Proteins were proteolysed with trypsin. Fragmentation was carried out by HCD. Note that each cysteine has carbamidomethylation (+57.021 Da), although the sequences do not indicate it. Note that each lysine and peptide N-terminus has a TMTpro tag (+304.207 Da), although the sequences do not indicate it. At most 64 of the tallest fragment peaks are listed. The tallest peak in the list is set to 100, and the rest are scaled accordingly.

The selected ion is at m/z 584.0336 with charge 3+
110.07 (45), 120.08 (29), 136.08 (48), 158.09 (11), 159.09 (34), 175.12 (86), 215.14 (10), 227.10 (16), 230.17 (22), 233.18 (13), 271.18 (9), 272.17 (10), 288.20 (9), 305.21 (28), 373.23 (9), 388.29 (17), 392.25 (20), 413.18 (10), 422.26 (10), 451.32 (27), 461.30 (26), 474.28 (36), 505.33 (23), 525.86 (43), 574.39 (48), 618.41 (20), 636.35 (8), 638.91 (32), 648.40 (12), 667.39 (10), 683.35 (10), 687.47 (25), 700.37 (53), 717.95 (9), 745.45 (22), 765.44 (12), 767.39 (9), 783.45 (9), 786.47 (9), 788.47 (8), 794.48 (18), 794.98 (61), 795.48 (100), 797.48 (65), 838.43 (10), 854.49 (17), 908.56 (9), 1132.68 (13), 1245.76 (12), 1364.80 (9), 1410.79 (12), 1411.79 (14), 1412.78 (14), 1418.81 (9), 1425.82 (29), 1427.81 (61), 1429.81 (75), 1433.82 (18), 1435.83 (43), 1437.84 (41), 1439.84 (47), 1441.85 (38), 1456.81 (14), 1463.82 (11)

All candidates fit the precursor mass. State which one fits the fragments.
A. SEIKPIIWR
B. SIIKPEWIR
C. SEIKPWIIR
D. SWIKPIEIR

The answer is B. A count of matched b and y ions gives 4 for A, 12 for B, 3 for C and 3 for D.

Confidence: 0.99
Explained peaks:
158.09  y1-NH3+
159.09  immonium W
175.12  y1+
271.18  y2-NH3+
288.20  y2+
305.21  intact tag
392.25  b1+
413.18  internal PEW
474.28  y3+
505.33  b2+
525.86  b4++
574.39  b5++
618.41  b3+
638.91  b6++
683.35  y5-NH3+
700.37  y5+
1132.68  y6+
1245.76  y7+